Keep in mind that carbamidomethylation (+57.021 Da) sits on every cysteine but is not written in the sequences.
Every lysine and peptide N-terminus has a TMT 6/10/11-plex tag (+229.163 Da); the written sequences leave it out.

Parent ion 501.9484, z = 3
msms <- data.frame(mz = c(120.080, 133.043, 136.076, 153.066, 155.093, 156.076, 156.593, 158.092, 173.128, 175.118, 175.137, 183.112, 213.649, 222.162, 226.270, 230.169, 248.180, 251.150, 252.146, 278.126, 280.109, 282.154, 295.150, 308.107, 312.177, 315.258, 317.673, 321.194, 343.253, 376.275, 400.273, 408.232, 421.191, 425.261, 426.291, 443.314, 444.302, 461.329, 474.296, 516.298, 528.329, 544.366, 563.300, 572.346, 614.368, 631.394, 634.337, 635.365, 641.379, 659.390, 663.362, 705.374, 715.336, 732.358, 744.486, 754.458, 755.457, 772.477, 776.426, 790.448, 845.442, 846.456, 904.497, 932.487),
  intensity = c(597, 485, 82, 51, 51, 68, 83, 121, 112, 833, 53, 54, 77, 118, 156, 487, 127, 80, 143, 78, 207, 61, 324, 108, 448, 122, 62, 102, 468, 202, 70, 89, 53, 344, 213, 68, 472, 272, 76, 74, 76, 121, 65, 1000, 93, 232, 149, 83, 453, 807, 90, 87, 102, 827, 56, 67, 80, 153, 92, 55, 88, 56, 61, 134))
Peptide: ITQSLCFIHR (0.99)
Theoretical neutral mass: 1502.8231 Da; Intensity explained: 66%; Bonds covered: 7 of 9; Protein: Man(5)GlcNAc(2)-PP-dolichol translocation protein RFT1 (RFT1, Q96AA3); Protein's organism: Homo sapiens; Measured neutral mass: 1502.823 Da
Fragment annotation:
mz,ion
175.12,y1
312.18,y2
156.59,y2++
425.26,y3
732.36,y5
845.44,y6
343.25,b1
444.30,b2
659.39,b4
772.48,b5
158.09,y1-NH3
295.15,y2-NH3
408.23,y3-NH3
715.34,y5-NH3
426.29,b2-H2O
641.38,b4-H2O
754.46,b5-H2O
315.26,a1
544.37,a3
631.39,a4
251.15,int. IH
280.11,int. CF-CO
308.11,int. CF
421.19,int. LCF
120.08,Imm-F
133.04,Imm-C(cam)
230.17,tag ion

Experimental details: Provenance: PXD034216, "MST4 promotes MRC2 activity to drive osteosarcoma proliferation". Organism of origin: Homo sapiens. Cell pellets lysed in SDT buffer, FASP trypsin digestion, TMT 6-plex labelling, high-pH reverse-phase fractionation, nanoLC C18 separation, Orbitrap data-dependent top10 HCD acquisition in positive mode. The proteins were cleaved with trypsin. Fragmentation by HCD; spectra measured on Orbitrap Fusion.